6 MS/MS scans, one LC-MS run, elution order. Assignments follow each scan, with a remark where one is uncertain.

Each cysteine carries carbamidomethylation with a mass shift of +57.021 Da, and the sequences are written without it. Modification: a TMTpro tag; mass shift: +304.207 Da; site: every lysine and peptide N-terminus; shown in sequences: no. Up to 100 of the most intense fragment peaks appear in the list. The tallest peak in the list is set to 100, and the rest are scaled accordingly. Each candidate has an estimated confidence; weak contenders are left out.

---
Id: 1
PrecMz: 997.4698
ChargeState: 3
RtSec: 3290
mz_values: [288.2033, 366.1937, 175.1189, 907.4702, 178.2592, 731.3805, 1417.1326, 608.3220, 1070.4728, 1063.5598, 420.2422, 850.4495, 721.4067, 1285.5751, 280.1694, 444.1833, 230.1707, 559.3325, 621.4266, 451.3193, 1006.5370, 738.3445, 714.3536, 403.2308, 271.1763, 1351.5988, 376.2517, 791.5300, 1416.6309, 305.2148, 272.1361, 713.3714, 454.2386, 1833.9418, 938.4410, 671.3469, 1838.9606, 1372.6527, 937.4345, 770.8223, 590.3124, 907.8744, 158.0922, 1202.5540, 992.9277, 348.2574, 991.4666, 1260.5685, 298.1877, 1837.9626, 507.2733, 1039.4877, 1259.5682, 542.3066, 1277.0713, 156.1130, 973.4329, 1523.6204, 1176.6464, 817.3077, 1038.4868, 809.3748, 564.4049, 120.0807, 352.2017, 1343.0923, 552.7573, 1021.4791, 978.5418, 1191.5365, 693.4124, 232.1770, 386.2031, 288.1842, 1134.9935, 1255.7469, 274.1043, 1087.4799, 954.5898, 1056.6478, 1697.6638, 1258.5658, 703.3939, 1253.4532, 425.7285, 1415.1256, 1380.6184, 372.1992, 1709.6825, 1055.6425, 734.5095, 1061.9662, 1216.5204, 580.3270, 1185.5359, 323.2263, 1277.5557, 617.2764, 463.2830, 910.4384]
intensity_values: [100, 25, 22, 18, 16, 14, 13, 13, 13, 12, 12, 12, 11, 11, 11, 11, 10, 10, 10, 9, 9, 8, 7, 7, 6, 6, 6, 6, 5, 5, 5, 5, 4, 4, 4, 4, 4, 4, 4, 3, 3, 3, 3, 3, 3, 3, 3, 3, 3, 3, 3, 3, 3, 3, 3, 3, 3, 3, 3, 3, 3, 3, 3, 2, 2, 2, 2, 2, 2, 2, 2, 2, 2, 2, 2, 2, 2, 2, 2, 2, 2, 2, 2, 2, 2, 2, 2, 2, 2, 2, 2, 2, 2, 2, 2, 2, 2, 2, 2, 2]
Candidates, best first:
  DSTIEGVGISGEFCENSGDGDRDIR with an M+1 precursor, confident
Peak assignments: [(120.0807, "Imm-F"), (158.0922, "y_1-NH3"), (175.1189, "y_1"), (271.1763, "y_2-NH3"), (272.1361, "internal-DR"), (274.1043, "internal-SGE"), (280.1694, "y_4++"), (288.2033, "y_2"), (305.2148, "cleaved tag"), (366.1937, "y_6++"), (386.2031, "y_3-NH3"), (403.2308, "y_3"), (420.2422, "b_1"), (444.1833, "internal-DGDR"), (507.2733, "b_2"), (542.3066, "y_4-NH3"), (552.7573, "y_10++"), (559.3325, "y_4"), (580.3270, "a_3"), (590.3124, "b_3-H2O"), (608.3220, "b_3"), (617.2764, "y_11++"), (693.4124, "a_4"), (703.3939, "b_4-H2O"), (713.3714, "y_6-H2O"), (714.3536, "y_6-NH3"), (721.4067, "b_4"), (731.3805, "y_6"), (770.8223, "y_13++"), (850.4495, "b_5"), (907.4702, "b_6"), (973.4329, "y_9-NH3"), (978.5418, "a_7"), (1006.5370, "b_7"), (1061.9662, "y_20-NH3++"), (1063.5598, "b_8"), (1070.4728, "y_20++"), (1087.4799, "y_10-NH3"), (1134.9935, "y_21++"), (1176.6464, "b_9"), (1191.5365, "y_22++"), (1216.5204, "y_11-NH3"), (1277.0713, "y_24-NH3++"), (1285.5751, "y_24++"), (1343.0923, "b_23-NH3++"), (1351.5988, "b_23++"), (1523.6204, "y_13-NH3"), (1709.6825, "y_15-NH3")]

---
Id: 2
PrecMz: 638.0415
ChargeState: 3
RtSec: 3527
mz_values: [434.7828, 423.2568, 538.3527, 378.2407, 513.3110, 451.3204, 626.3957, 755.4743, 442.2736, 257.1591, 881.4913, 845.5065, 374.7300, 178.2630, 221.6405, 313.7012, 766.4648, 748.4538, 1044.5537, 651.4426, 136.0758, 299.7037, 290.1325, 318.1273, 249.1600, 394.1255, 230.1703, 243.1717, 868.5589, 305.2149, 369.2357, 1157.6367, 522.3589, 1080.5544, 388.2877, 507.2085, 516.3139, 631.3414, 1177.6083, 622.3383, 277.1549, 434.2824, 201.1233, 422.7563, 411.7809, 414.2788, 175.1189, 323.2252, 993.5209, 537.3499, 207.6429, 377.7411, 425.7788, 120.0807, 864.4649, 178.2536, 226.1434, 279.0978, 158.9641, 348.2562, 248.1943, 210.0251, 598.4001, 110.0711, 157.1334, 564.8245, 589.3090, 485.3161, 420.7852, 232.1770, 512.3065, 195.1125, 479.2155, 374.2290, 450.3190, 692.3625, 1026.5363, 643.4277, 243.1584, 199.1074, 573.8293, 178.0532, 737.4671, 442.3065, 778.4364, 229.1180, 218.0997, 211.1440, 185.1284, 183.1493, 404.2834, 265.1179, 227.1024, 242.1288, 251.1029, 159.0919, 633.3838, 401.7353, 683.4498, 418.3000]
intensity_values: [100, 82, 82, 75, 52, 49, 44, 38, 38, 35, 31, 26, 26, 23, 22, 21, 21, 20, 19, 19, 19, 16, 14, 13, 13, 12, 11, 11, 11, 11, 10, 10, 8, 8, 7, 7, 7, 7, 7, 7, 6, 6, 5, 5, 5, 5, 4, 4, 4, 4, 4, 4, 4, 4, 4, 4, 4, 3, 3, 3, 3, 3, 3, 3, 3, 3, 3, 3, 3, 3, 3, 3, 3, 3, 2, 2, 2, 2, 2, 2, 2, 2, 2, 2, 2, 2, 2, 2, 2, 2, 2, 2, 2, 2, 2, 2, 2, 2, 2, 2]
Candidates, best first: no reliable match

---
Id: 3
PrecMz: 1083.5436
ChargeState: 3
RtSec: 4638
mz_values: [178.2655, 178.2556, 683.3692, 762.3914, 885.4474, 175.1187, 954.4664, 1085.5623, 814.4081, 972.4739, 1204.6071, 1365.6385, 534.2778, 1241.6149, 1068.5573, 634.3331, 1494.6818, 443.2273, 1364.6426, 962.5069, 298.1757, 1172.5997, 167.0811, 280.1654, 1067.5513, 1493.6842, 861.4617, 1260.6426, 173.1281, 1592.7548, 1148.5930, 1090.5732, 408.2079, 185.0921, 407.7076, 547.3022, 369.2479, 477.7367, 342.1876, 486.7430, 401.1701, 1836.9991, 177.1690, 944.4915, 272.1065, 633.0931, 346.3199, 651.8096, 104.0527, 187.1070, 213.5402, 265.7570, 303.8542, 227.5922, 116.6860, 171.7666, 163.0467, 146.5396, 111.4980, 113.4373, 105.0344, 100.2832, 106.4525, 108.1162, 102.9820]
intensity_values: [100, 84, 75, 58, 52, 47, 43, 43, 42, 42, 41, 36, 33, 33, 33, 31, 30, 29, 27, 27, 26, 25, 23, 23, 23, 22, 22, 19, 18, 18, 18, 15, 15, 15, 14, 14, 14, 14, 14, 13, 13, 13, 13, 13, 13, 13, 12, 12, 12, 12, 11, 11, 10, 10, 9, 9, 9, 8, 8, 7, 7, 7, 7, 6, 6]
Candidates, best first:
  SYQMASISSPSLVVECGGQTVQSCVIR with an M+1 precursor, confident
Peak assignments: [(104.0527, "Imm-M"), (167.0811, "internal-SP-H2O"), (175.1187, "y_1"), (185.0921, "internal-SP"), (280.1654, "internal-PSL-H2O"), (298.1757, "internal-PSL"), (547.3022, "y_4"), (634.3331, "y_5"), (683.3692, "b_3"), (762.3914, "y_6"), (814.4081, "b_4"), (861.4617, "y_7"), (885.4474, "b_5"), (944.4915, "y_8-H2O"), (954.4664, "b_6-H2O"), (962.5069, "y_8"), (972.4739, "b_6"), (1067.5513, "b_7-H2O"), (1068.5573, "b_7-H2O isotope"), (1085.5623, "b_7"), (1090.5732, "y_9"), (1172.5997, "b_8"), (1204.6071, "y_11"), (1241.6149, "b_9-H2O"), (1364.6426, "y_12"), (1365.6385, "y_12 isotope"), (1493.6842, "y_13"), (1494.6818, "y_13 isotope"), (1592.7548, "y_14")]

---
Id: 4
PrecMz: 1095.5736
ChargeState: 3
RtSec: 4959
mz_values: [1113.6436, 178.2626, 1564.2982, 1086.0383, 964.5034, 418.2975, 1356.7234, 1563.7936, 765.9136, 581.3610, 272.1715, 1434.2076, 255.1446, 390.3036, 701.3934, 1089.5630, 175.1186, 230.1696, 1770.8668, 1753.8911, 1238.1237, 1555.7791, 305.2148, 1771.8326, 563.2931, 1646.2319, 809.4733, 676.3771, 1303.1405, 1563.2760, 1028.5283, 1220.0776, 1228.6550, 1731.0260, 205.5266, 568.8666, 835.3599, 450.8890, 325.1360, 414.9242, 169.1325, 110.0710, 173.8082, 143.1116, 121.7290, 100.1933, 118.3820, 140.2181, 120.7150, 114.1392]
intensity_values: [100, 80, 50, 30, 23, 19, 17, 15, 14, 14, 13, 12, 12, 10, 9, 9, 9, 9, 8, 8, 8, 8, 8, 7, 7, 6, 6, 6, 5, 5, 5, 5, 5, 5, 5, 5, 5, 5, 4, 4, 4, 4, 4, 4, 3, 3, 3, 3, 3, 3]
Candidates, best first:
  LYVELHRGEEPGQDQDPVQLLSGFPR with an M+1 precursor, fairly confident
Peak assignments: [(110.0710, "Imm-H"), (175.1186, "y_1"), (255.1446, "y_2-NH3"), (272.1715, "y_2"), (305.2148, "cleaved tag"), (390.3036, "a_1"), (418.2975, "b_1"), (563.2931, "y_5"), (581.3610, "b_2"), (676.3771, "y_6"), (701.3934, "b_9++"), (765.9136, "b_10++"), (809.4733, "b_4"), (964.5034, "b_14++"), (1028.5283, "b_15++"), (1086.0383, "b_16++"), (1089.5630, "prec-NH3+++"), (1113.6436, "y_10"), (1238.1237, "y_22++"), (1356.7234, "y_12"), (1753.8911, "y_16")]

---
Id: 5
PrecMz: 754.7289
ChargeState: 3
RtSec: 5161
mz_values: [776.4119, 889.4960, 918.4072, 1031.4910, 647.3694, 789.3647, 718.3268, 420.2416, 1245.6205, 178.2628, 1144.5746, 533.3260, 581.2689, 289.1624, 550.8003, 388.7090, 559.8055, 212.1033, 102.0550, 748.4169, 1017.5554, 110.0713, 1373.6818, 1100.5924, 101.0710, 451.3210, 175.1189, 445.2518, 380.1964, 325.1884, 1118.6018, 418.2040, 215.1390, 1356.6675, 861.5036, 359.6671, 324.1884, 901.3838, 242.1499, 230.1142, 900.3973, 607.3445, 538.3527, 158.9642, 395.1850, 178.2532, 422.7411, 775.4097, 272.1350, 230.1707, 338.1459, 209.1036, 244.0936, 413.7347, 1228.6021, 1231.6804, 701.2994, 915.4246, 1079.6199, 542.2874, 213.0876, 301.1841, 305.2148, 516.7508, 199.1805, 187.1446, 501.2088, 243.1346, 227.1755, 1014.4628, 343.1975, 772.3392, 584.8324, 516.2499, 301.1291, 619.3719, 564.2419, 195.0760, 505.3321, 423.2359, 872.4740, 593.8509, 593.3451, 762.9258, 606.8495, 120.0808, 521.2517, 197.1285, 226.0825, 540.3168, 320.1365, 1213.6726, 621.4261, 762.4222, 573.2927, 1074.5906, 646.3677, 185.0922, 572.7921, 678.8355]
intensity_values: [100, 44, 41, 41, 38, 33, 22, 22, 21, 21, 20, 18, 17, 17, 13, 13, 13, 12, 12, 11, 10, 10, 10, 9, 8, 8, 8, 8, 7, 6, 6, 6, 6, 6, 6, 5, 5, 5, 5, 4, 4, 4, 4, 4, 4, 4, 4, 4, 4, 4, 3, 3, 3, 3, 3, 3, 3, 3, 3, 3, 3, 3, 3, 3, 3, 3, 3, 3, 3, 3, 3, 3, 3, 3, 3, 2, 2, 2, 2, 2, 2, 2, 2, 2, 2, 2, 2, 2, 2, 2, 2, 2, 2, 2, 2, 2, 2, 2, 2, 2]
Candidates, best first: unidentified

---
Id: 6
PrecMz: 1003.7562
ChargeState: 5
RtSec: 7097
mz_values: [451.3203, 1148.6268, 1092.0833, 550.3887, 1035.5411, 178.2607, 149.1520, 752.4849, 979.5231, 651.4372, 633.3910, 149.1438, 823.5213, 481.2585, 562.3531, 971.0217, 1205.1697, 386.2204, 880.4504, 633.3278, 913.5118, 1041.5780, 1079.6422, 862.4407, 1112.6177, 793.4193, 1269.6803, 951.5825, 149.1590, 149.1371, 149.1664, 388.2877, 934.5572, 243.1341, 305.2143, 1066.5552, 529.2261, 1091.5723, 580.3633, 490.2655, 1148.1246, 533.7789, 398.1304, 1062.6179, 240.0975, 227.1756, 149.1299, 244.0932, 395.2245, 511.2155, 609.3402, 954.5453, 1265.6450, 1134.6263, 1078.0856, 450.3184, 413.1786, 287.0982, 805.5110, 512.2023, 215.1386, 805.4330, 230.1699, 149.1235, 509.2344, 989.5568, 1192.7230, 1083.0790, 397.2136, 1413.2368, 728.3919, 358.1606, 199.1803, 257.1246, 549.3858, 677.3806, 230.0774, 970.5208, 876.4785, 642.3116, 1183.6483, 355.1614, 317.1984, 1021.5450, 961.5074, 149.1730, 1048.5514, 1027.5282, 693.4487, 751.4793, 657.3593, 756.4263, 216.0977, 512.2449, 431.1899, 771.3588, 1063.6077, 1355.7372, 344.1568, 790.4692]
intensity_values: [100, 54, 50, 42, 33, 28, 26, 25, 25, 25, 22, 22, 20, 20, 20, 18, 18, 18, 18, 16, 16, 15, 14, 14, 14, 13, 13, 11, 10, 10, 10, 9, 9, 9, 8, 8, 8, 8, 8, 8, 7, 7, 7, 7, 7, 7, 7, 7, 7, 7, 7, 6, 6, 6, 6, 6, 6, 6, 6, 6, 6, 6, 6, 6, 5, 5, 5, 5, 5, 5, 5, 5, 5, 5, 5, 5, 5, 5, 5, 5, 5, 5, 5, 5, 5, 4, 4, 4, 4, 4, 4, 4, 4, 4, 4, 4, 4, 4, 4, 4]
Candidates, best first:
  TGVACSVSQAQKDELILEGNDIELVSNSAALIQQATTVK with an M+1 precursor, leaning
  TGVACSVSQAQKDELILEGN[+0.9840]DIELVSNSAALIQQATTVK, doubtful
The extra dalton could be deamidation or an isotope peak.
Peak assignments under the best match: [(199.1803, "internal-LI-CO"), (215.1386, "internal-EL-CO"), (216.0977, "internal-SQ"), (227.1756, "internal-LI"), (230.0774, "internal-ND"), (243.1341, "internal-EL"), (257.1246, "internal-QQ"), (287.0982, "internal-GND"), (305.2143, "cleaved tag"), (344.1568, "internal-NSAA"), (358.1606, "internal-DEL"), (451.3203, "y_1"), (550.3887, "y_2"), (562.3531, "b_3"), (633.3910, "b_4"), (651.4372, "y_3"), (677.3806, "internal-KDE"), (752.4849, "y_4"), (790.4692, "internal-KDEL"), (793.4193, "b_5"), (805.4330, "internal-QKDE"), (805.5110, "y_5-H2O"), (823.5213, "y_5"), (862.4407, "b_6-H2O"), (880.4504, "b_6"), (913.5118, "b_12++"), (934.5572, "y_6-NH3"), (951.5825, "y_6"), (961.5074, "b_7-H2O"), (971.0217, "b_13++"), (979.5231, "b_7"), (1035.5411, "b_14++"), (1048.5514, "b_8-H2O"), (1062.6179, "y_7-NH3"), (1066.5552, "b_8"), (1079.6422, "y_7"), (1083.0790, "b_15-H2O++"), (1092.0833, "b_15++"), (1148.6268, "b_16++"), (1192.7230, "y_8"), (1205.1697, "b_17++"), (1265.6450, "b_10"), (1269.6803, "b_18++")]

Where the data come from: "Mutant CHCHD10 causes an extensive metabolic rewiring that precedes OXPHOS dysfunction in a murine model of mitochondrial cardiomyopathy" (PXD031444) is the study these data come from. The specimen is from Mus musculus. Sample details: material: heart. Proteolysis was carried out with trypsin. MS/MS on Orbitrap Fusion Lumos, fragmentation by HCD.